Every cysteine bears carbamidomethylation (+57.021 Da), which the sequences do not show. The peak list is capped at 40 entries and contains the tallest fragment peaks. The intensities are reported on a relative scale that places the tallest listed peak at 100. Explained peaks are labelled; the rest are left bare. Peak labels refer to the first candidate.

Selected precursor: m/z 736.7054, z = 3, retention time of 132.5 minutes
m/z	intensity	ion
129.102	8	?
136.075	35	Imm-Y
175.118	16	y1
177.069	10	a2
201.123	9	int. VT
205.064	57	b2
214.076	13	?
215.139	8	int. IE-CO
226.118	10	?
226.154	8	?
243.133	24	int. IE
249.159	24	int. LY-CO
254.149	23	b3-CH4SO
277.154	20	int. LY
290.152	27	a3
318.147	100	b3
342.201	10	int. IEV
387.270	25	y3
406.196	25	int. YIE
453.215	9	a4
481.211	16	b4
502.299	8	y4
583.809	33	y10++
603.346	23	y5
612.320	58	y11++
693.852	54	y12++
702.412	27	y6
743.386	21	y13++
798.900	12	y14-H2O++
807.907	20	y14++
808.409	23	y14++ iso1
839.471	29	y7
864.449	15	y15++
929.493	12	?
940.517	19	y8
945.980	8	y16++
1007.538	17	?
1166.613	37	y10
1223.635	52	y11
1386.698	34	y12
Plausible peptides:
  M[+15.9949]GLYIEVYGPETHVTDIVR (0.99)
Chemical formula: C99H154N24O31S
Precursor error: +0.5 ppm
Cleavages seen: 15 of 18
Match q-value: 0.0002
Residues whose order the peaks leave open: M1-G2, P10-E11, I17-V18

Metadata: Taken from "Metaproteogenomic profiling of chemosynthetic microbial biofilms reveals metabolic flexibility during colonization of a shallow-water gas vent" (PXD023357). Sample details: organism: microbial mat metagenome (Epsilon- and Gammaproteobacteria); material: filamentous microbial biofilm; setting: shallow-water marine gas vent, about 3 m depth; extract: total protein, Laemmli buffer and urea, in-gel trypsin digest; method: label-free nanoLC-MS/MS, C18, Q Exactive HF, data-dependent acquisition. The digestion used trypsin.